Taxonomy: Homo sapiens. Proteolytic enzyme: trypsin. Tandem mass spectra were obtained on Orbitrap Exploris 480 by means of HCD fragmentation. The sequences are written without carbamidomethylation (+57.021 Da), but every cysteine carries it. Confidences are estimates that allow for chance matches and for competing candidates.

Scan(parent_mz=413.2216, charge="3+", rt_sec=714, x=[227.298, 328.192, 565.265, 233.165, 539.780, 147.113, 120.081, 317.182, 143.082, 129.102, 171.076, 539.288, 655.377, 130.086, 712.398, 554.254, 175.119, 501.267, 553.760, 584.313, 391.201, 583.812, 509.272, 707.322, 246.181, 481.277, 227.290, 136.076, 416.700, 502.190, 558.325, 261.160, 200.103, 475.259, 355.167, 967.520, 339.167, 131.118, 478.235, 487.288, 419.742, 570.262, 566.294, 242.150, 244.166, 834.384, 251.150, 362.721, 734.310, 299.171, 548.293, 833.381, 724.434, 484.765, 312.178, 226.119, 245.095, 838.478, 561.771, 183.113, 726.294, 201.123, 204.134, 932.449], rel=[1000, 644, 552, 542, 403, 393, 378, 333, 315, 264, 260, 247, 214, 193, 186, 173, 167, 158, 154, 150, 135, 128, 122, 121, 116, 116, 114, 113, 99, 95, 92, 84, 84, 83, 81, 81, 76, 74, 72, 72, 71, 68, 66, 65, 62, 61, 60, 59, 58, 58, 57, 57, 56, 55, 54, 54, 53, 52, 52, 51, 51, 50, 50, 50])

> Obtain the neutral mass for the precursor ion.
1236.643 Da, the result of (m/z minus 1.00728) times 3.

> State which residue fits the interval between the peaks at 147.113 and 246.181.
Observed difference: 99.068. Matching residue: valine (V). Residue mass: 99.068.

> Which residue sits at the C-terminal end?
K (lysine).

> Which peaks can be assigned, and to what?
147.113 is y1 +K; 246.181 is y2 +V; 724.434 is y6; 362.721 is y6++; 838.478 is y7 +N; 419.742 is y7++; 967.520 is y8 +E; 548.293 is y9++ +Q; 583.812 is y10++ +A; 143.082 is b2 +AA; 129.102 is y1-H2O; 130.086 is y1-NH3; 475.259 is y8-H2O++; 539.288 is y9-H2O++; 539.780 is y9-NH3++; 584.313 is y10++ M+1

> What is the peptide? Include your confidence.
AAQENHLEVVK (99%)